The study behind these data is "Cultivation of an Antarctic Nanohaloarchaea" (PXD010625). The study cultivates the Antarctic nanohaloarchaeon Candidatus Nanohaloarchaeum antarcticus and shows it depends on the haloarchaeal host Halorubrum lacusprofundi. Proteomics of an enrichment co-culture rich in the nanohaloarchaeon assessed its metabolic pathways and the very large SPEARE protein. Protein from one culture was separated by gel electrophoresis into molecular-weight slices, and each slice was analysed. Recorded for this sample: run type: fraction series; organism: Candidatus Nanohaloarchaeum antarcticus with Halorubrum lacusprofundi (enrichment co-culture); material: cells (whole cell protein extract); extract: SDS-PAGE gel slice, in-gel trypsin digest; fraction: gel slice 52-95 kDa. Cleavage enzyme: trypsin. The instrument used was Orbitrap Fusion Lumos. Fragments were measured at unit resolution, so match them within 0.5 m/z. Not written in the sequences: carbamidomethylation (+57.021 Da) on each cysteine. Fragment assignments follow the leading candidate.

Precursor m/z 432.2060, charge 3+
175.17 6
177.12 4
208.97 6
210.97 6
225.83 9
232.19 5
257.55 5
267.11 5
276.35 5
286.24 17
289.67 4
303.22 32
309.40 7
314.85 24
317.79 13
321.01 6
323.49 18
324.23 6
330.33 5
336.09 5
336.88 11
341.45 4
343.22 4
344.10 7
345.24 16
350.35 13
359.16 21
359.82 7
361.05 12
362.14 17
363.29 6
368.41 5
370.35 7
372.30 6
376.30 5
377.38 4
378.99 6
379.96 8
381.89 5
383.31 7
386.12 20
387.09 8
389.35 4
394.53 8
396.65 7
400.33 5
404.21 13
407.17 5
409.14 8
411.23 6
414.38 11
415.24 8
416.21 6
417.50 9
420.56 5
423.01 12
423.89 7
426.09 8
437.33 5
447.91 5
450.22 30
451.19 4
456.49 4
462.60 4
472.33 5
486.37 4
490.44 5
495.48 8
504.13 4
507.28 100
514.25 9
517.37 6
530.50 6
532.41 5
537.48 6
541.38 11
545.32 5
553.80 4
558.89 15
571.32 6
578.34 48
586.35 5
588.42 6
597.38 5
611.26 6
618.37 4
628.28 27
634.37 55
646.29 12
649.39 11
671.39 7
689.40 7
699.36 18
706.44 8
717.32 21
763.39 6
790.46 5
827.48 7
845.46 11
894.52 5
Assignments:
175.17 → y1
232.19 → y2
303.22 → y3
450.22 → y4
225.83 → y4++
507.28 → y5
578.34 → y6
289.67 → y6++
649.39 → y7
706.44 → y8
763.39 → y9
267.11 → b2
404.21 → b3
646.29 → b6
717.32 → b7
359.16 → b7++
845.46 → b9
514.25 → b4-H2O
628.28 → b6-H2O
314.85 → b6-H2O++
699.36 → b7-H2O
350.35 → b7-H2O++
414.38 → b9-H2O++
451.19 → y4 M+1
Best hit: EHHQGGAAGFAGR, probability 99%
Mods: none; Share of listed intensity explained: 43%; Backbone bonds with an ion: 11 of 12